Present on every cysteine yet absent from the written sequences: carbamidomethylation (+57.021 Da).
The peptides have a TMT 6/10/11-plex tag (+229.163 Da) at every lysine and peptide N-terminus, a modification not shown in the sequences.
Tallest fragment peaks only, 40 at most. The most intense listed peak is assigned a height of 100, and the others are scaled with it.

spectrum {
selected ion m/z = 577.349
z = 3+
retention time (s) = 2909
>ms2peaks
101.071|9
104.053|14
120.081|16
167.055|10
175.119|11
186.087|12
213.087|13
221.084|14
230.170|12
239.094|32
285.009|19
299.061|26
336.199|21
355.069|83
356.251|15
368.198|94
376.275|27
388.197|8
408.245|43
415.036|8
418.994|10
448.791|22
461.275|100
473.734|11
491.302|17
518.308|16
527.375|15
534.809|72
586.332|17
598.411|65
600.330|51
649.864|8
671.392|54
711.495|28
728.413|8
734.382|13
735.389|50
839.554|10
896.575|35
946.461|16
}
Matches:
1) LLAALQGVPM[Oxidation]DK: 0.99
Molecular formula: C72[13C]8H138N16[15N]2O21S; Theoretical neutral mass: 1729.0214 Da; Explained intensity: 41%; Cleavages seen: 8 of 11; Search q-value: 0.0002; Precursor neutral mass: 1729.025 Da; Order not fixed by the main ion series: L1-A3, P9-M10
Ions assigned: 101.071: Imm-Q; 104.053: Imm-M; 230.170: tag ion; 336.199: y4-CH4SO++; 368.198: y4++; 376.275: y1; 491.302: y2; 527.375: b3; 598.411: b4; 671.392: y4-CH4SO; 711.495: b5; 735.389: y4; 839.554: b6; 896.575: b7

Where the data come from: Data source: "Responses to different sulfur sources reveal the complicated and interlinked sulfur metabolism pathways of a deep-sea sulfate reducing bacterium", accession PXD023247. Origin (species): Oceanidesulfovibrio marinus. Sample details: run type: fraction series; strain: CS1; material: cells. The protease here was trypsin. Fragmentation was carried out by HCD, with Q Exactive Plus as the instrument.